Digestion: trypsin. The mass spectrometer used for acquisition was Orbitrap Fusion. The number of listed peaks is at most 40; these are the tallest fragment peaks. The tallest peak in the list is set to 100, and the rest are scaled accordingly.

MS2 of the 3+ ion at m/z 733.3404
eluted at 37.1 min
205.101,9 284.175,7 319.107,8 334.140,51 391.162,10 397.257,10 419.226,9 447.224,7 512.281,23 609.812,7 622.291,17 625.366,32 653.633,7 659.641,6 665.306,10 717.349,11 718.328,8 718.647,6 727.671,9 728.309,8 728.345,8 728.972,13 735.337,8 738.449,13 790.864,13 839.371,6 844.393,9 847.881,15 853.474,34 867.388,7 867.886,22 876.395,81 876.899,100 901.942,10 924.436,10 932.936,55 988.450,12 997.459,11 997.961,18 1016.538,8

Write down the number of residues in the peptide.
The peptide has 19 residues.

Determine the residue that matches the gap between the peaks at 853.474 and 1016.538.
Between the peaks lies a gap of 163.064, matching tyrosine (Y), for which the residue mass is 163.063.

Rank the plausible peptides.
GFEIGNM(+15.99)SESNYDLIDLHK, probability 99%

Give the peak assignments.
284.175 y2, 319.107 int. GNM(+15.99), 334.140 b3, 397.257 y3, 419.226 a4, 447.224 b4, 512.281 y4, 622.291 y16³⁺, 625.366 y5, 665.306 y17³⁺, 717.349 y12²⁺, 727.671 precursor-NH3³⁺, 738.449 y6, 790.864 y13²⁺, 839.371 y14-NH3²⁺, 844.393 y15-CH4SO²⁺, 847.881 y14²⁺, 853.474 y7, 867.388 y15-H2O²⁺, 867.886 y15-NH3²⁺, 876.395 y15²⁺, 876.899 y15²⁺ iso1, 924.436 y16-NH3²⁺, 932.936 y16²⁺, 988.450 y17-H2O²⁺, 997.459 y17²⁺, 997.961 y17²⁺ iso1, 1016.538 y8